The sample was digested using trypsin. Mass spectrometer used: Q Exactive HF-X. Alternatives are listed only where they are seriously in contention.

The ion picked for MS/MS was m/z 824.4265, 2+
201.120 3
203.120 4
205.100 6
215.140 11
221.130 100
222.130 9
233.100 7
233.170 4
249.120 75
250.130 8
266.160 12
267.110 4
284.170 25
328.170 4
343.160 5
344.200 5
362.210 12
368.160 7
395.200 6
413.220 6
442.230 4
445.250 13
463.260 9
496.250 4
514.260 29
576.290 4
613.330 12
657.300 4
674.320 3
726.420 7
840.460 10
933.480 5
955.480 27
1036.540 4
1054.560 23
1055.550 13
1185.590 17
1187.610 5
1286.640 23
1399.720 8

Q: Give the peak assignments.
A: 284.170 is y_2, 413.220 is y_3, 514.260 is y_4, 613.330 is y_5, 726.420 is y_6, 840.460 is y_7, 955.480 is y_8, 1054.560 is y_9, 1185.590 is y_10, 1286.640 is y_11, 1399.720 is y_12, 249.120 is b_2, 362.210 is b_3, 463.260 is b_4, 266.160 is y_2-H2O, 395.200 is y_3-H2O, 496.250 is y_4-H2O, 1036.540 is y_9-H2O, 344.200 is b_3-H2O, 445.250 is b_4-H2O, 576.290 is b_5-H2O, 221.130 is a_2, 215.140 is internal LT, 267.110 is internal EH, 343.160 is internal DNL, 442.230 is internal VDNL

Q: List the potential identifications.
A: TFLTMVDNLVTEHK
Estimated probability: 99%

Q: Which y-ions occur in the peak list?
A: y2, y3, y4, y5, y6, y7, y8, y9, y10, y11 and y12.

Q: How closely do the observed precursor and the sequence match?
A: The m/z should be 824.4242 in theory, so the error is +2.8 ppm.